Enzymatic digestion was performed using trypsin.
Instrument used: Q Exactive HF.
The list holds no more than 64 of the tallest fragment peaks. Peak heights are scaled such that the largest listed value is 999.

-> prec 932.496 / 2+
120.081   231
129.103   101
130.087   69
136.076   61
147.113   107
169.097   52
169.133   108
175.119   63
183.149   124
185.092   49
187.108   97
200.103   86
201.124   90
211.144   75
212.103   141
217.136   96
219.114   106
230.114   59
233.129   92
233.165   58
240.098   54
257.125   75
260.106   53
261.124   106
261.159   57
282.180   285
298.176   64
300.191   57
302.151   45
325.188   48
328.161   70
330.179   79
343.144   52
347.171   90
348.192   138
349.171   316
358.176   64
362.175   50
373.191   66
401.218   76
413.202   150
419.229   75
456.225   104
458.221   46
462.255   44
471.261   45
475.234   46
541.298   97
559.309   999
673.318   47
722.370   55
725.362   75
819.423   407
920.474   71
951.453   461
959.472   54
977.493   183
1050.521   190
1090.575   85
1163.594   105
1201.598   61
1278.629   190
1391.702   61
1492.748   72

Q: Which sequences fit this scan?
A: VSLFAQQIGTPYPISDK
Confidence: secure
Other contenders: none in contention

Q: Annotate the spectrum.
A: {"147.113": "y1+", "349.171": "y3+", "462.255": "y4+", "559.309": "y5+", "722.370": "y6+", "819.423": "y7+", "920.474": "y8+", "977.493": "y9+", "1090.575": "y10+", "187.108": "b2+", "300.191": "b3+", "129.103": "y1-H2O+", "130.087": "y1-NH3+", "541.298": "y5-H2O+", "1201.598": "y11-NH3+", "169.097": "b2-H2O+", "282.180": "b3-H2O+", "183.149": "int PI-CO", "200.103": "int AQ", "201.124": "int SL", "211.144": "int PI", "219.114": "int FA", "233.129": "int PY-CO", "233.165": "int LF-CO", "257.125": "int QQ", "261.124": "int PY", "261.159": "int LF", "298.176": "int PIS", "328.161": "int AQQ", "330.179": "int SLF-H2O", "347.171": "int FAQ", "348.192": "int SLF", "358.176": "int PYP", "413.202": "int PISD", "419.229": "int SLFA", "471.261": "int PYPI", "673.318": "int PYPISD", "120.081": "Imm-F", "136.076": "Imm-Y"}
Looks chimeric with: LMQTIDIVPETFNSTR [z=2] - y1+ 175.119, b3+ 373.191, y6+ 725.362, y8+ 951.453, y9+ 1050.521, y11+ 1278.629